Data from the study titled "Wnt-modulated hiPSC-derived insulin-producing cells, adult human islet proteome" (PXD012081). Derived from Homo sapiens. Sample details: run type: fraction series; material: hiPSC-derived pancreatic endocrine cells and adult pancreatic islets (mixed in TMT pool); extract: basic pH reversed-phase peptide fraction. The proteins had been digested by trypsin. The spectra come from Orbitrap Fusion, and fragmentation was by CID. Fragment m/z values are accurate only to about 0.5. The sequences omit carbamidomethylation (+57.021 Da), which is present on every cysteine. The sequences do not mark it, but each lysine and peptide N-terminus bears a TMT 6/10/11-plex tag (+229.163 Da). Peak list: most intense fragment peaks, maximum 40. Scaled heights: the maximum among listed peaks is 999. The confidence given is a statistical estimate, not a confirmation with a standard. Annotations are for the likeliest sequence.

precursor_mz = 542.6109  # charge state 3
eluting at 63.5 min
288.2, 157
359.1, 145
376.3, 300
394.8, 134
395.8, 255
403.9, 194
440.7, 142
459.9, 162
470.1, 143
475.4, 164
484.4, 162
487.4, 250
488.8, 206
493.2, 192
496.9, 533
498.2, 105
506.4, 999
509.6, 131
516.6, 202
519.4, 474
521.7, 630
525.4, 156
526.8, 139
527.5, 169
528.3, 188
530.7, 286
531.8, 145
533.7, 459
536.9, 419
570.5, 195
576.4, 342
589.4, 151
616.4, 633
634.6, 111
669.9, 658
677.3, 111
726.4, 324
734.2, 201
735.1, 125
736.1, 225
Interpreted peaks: 288.2 (y2 +LR); 359.1 (y3 +A); 487.4 (y4 +Q); 616.4 (y5 +E); 488.8 (y8++ +CSL); 570.5 (b7++); 669.9 (b9++ +QA); 726.4 (b10++ +L); 496.9 (b6-H2O++); 634.6 (b8++ or y10++); 536.9 (precursor-H2O+++)
Suggested sequence: QYECSLEQALR - 99%
PTMs: only the fixed ones
Chemical formula: C66[13C]4H113N18[15N]O23S
Explained intensity: 34%
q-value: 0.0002
Protein: Protein phosphatase Slingshot homolog 3 (SSH3, Q8TE77)
Residues: 431-441
Measured neutral mass: 1624.811 Da
Residues whose order the peaks leave open: Q1-E3, C4-L6